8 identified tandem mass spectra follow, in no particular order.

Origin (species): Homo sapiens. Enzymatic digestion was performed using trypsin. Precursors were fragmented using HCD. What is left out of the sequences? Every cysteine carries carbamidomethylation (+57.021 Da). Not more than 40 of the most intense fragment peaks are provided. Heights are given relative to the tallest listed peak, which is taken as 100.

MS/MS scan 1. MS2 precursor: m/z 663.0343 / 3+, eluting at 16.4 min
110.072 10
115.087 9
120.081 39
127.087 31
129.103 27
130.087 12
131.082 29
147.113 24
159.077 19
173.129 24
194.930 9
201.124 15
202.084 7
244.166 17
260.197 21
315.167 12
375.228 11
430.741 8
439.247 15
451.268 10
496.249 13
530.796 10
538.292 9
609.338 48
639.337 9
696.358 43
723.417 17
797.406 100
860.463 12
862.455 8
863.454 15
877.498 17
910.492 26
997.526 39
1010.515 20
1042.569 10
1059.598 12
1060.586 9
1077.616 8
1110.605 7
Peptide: SASLHLPK[+43.0058]LSITGTYDLK
Reliability: very likely, 85%
Other contenders: [+43.0058]-SASLHLPKLSITGTYDLK (long shot, 15%)
Chemical formula: C89H147N23O28; Observed mass: 1986.081 Da; Order taken from the database: S1-A2, S3-H5, P7-K8
Assigned peaks, assuming the first: y1 +K (147.113) | y2 +L (260.197) | y3 +D (375.228) | y4 +Y (538.292) | y5 +T (639.337) | y6 +G (696.358) | y7 +T (797.406) | y8 +I (910.492) | y9 +S (997.526) | y10 +L (1110.605) | b2 +SA (159.077) | b5 +SLH (496.249) | b6 +L (609.338) | b8 +PK[+43.0058] (877.498) | b8^2 (439.247) | b10 +LS (1077.616) | y1-H2O (129.103) | y1-NH3 (130.087) | b8-NH3 (860.463) | b8-NH3^2 (430.741) | b10-H2O (1059.598) | b10-NH3 (1060.586) | b10-NH3^2 (530.796) | a2 (131.082) | SL-CO internal (173.129) | SL internal (201.124) | SLHL internal (451.268) | imm H (110.072)

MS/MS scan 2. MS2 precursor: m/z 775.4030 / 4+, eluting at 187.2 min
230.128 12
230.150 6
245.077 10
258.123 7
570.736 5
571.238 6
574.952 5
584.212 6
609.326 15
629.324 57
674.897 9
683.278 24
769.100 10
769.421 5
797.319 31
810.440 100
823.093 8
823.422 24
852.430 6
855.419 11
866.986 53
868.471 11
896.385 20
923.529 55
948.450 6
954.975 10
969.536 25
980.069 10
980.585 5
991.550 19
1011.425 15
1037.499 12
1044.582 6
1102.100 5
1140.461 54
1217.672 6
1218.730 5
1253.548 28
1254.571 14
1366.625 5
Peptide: HMEEGVNVDEIIIPLRPLSTPEPPNSSK
Reliability: very likely, 90%
Chemical formula: C135H220N36O45S; Observed mass: 3097.583 Da; Order taken from the database: H1-G5, P14-T20, P21-E22, P23-K28
Assigned peaks: y6 (629.324) | y8 +PE (855.419) | y15^2 (810.440) | y16^2 +I (866.986) | y17^2 +I (923.529) | y18^2 +I (980.069) | y19^2 +E (1044.582) | y20^2 +D (1102.100) | b5 (584.212) | b6 +V (683.278) | b7 +N (797.319) | b8 +V (896.385) | b9 +D (1011.425) | b10 +E (1140.461) | b10^2 (570.736) | b11 +I (1253.548) | b12 +I (1366.625) | y5-NH3^2 (258.123) | DE internal (245.077) | b10^2 M+1 (571.238)

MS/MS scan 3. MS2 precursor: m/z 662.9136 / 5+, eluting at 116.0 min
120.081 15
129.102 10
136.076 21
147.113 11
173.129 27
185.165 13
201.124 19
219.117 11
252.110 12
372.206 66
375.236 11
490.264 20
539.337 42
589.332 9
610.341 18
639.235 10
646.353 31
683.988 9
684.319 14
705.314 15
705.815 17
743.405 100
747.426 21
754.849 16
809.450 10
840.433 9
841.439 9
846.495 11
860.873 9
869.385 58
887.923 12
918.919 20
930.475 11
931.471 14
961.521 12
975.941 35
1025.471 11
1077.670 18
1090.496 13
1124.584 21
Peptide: NHEEEMNALRGQVGGDVNVEMDAAPGVDLSR selected as M+1
Reliability: very likely, 90%
Chemical formula: C134H217N43O51S2; Observed mass: 3309.532 Da (M+1 peak); Order taken from the database: N1-H2, M6-Q12, G14-D16, E20-A24, L29-R31
Assigned peaks: y3 +LSR (375.236) | y4 +D (490.264) | y5 +V (589.332) | y6 +G (646.353) | y7 +P (743.405) | y7^2 (372.206) | b2 +NH (252.110) | b5 +EEE (639.235) | b12^2 (705.314) | b13^2 +V (754.849) | b16^2 +GGD (869.385) | b17^2 +V (918.919) | b18^2 +N (975.941) | b19^2 +V (1025.471) | b19^3 (683.988) | b16-NH3^2 (860.873) | LS-CO internal (173.129) | LS internal (201.124) | b19^3 M+1 (684.319) | b12^2 M+1 (705.815)

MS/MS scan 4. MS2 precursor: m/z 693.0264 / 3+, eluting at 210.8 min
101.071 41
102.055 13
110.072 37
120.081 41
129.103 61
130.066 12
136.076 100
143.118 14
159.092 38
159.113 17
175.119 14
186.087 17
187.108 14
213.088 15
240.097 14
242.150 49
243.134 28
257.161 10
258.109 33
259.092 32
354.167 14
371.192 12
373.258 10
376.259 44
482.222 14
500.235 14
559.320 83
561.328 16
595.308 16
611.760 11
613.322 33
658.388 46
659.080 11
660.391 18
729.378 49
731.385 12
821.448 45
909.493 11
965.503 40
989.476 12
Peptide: EELQLLQEQGSYVGEVVR selected as M+1
Reliability: very likely, 90%
Chemical formula: C90H146N24O32; Observed mass: 2076.057 Da (M+1 peak); Order taken from the database: L3-Q4, L6-Q9, G10-S11, G14-E15
Assigned peaks: y1 +R (175.119) | y3 +VV (373.258) | y5 +GE (559.320) | y6 +V (658.388) | y7 +Y (821.448) | y9 +GS (965.503) | y16^2 (909.493) | b2 +EE (259.092) | b4 +LQ (500.235) | b5 +L (613.322) | y2-NH3 (257.161) | b3-H2O (354.167) | b4-H2O (482.222) | b5-H2O (595.308) | a1 (102.055) | QG internal (186.087) | QE-H2O internal (240.097) | LQ internal (242.150) | EL internal (243.134) | QE internal (258.109) | ELQ internal (371.192) | imm Q (101.071) | imm Y (136.076)

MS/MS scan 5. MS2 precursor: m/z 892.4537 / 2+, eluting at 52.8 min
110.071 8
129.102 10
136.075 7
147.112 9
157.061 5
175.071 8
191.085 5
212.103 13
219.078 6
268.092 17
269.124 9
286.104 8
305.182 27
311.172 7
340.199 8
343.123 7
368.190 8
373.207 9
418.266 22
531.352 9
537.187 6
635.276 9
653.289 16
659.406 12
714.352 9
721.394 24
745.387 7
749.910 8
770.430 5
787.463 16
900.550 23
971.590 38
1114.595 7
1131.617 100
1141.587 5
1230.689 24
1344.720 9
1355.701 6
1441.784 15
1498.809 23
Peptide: [+42.0106]-DQGPNVCALQQILGTK
Reliability: near certain, 99%
Chemical formula: C75H126N22O26S; Observed mass: 1782.893 Da; Order taken from the database: D1-Q2, G14-T15
Assigned peaks: y1 +K (147.112) | y3 +GT (305.182) | y4 +L (418.266) | y5 +I (531.352) | y6 +Q (659.406) | y7 +Q (787.463) | y8 +L (900.550) | y9 +A (971.590) | y10 +C (1131.617) | y11 +V (1230.689) | y12 +N (1344.720) | y13 +P (1441.784) | y13^2 (721.394) | y14 +G (1498.809) | y14^2 (749.910) | b2 +[+42.0106]-DQ (286.104) | b3 +G (343.123) | b6 +PNV (653.289) | y1-H2O (129.102) | y10-NH3 (1114.595) | b2-H2O (268.092) | b5-NH3 (537.187) | b6-H2O (635.276) | PN internal (212.103) | GPN internal (269.124) | PNV internal (311.172) | GPNV internal (368.190)

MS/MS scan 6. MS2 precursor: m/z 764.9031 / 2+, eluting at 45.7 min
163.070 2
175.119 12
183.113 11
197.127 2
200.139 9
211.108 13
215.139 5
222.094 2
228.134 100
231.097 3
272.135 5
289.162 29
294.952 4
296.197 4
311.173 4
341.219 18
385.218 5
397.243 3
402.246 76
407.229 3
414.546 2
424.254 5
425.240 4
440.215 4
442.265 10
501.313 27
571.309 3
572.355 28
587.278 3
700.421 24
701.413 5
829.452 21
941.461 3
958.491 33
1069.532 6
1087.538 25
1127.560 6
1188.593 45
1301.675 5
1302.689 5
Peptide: LNITEEQ[+0.9840]QAVLNR
Reliability: very likely, 90%
Other contenders: LNITEEQQ[+0.9840]AVLNR (long shot, 10%)
Chemical formula: C64H109N19O24; Observed mass: 1527.792 Da; Order taken from the database: L1-N2, Q7-Q8
Assigned peaks, assuming the first: y1 +R (175.119) | y2 +N (289.162) | y3 +L (402.246) | y4 +V (501.313) | y5 +A (572.355) | y7 +Q[+0.9840]Q (829.452) | y8 +E (958.491) | y9 +E (1087.538) | y10 +T (1188.593) | y11 +I (1301.675) | b2 +LN (228.134) | b3 +I (341.219) | b4 +T (442.265) | b5 +E (571.309) | b10 (1127.560) | y2-NH3 (272.135) | y3-NH3 (385.218) | y8-NH3 (941.461) | y9-H2O (1069.532) | b2-NH3 (211.108) | b4-H2O (424.254) | b4-NH3 (425.240) | a2 (200.139) | IT-H2O internal (197.127) | IT internal (215.139) | TE internal (231.097) | y11 M+1 (1302.689)

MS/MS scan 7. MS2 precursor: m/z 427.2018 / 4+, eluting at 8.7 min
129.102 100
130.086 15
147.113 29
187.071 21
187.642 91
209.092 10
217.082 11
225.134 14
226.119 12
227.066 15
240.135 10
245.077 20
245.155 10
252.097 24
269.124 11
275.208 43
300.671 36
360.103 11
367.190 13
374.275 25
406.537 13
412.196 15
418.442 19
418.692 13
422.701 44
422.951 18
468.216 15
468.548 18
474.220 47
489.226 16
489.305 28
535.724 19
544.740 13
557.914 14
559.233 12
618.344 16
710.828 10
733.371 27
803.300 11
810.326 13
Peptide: Q[+0.9840]RGEKEDEDEDVKK
Reliability: near certain, 98%
Chemical formula: C68H112N20O31; Observed mass: 1704.778 Da; Order taken from the database: Q1-R2, G3-E4, K5-E6
Assigned peaks: y1 +K (147.113) | y2 +K (275.208) | y3 +V (374.275) | y3^2 (187.642) | y4 +D (489.305) | y4^2 (245.155) | y5 +E (618.344) | y6 +D (733.371) | y6^2 (367.190) | y8^2 +DE (489.226) | y10^3 +KE (412.196) | y12^2 +GE (710.828) | y12^3 (474.220) | b7^2 (422.701) | y1-H2O (129.102) | y1-NH3 (130.086) | y5-H2O^2 (300.671) | y9-H2O^2 (544.740) | b2-NH3 (269.124) | b9-H2O^2 (535.724) | precursor-NH3^4 (422.951) | GE internal (187.071) | ED-CO internal (217.082) | ED-H2O internal (227.066) | ED internal (245.077) | DED internal (360.103)

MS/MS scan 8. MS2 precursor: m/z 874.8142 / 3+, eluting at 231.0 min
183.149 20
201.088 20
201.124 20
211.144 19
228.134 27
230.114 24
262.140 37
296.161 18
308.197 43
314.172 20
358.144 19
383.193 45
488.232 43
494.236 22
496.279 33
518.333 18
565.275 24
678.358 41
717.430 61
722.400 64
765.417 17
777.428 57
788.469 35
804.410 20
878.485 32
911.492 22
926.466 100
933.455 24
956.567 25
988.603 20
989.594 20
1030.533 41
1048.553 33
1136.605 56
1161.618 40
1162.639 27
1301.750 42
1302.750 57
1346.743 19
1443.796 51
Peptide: EQHVALVTSTLPPLPLPPMLPEDK
Reliability: very likely, 90%
Chemical formula: C120H196N28O35S; Observed mass: 2621.421 Da; Order taken from the database: E1-V4, T8-L11, P13-L14, P15-L16, P17-L20, P21-E22, D23-K24
Assigned peaks: y2 +DK (262.140) | y4 +PE (488.232) | y8 (926.466) | y10 +PL (1136.605) | y12 +PL (1346.743) | y13 +P (1443.796) | y13^2 (722.400) | b4 (494.236) | b5 +A (565.275) | b6 +L (678.358) | b7 +V (777.428) | b10-H2O (1048.553) | a2 (230.114) | LP-CO internal (183.149) | VT internal (201.124) | LP internal (211.144) | LPP internal (308.197) | PPLPL internal (518.333)